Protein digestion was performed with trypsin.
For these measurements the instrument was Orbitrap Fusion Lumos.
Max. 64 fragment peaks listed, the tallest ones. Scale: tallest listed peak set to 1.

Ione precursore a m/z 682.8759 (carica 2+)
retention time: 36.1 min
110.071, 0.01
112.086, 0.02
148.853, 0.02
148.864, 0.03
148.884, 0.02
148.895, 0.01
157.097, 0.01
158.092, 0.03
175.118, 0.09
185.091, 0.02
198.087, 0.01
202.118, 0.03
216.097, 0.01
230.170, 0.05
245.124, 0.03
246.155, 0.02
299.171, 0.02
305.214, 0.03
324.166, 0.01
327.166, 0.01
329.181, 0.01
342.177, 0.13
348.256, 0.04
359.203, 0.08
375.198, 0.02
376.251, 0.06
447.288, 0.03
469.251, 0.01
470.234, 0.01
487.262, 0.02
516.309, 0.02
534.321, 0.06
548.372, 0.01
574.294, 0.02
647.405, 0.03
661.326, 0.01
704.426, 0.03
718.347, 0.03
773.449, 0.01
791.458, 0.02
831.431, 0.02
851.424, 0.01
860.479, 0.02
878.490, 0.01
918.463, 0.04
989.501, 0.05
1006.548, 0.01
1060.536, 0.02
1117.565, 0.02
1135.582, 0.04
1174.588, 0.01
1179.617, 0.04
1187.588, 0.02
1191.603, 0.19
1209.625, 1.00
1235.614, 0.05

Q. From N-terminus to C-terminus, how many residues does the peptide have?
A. Its length is 11 residues.

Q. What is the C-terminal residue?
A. R = arginine.

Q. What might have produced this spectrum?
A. {"(+304.21)-AASLGSSQPSR": "99%"}

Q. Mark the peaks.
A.
ion	m/z
R-NH3 immonium	112.09
y1-NH3	158.09
y1	175.12
y2-NH3	245.12
whole tag	305.21
internal ASLG	329.18
y3-NH3	342.18
a1	348.26
y3	359.20
b1	376.25
b2	447.29
y4-H2O	469.25
y4-NH3	470.23
y4	487.26
b3-H2O	516.31
b3	534.32
y5	574.29
b4	647.41
y6	661.33
b5	704.43
y7	718.35
b6-H2O	773.45
b6	791.46
y8	831.43
b7-H2O	860.48
b7	878.49
y9	918.46
y10	989.50
b8	1006.55

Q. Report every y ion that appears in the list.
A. y1, y3, y4, y5, y6, y7, y8, y9 and y10.

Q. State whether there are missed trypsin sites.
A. Zero.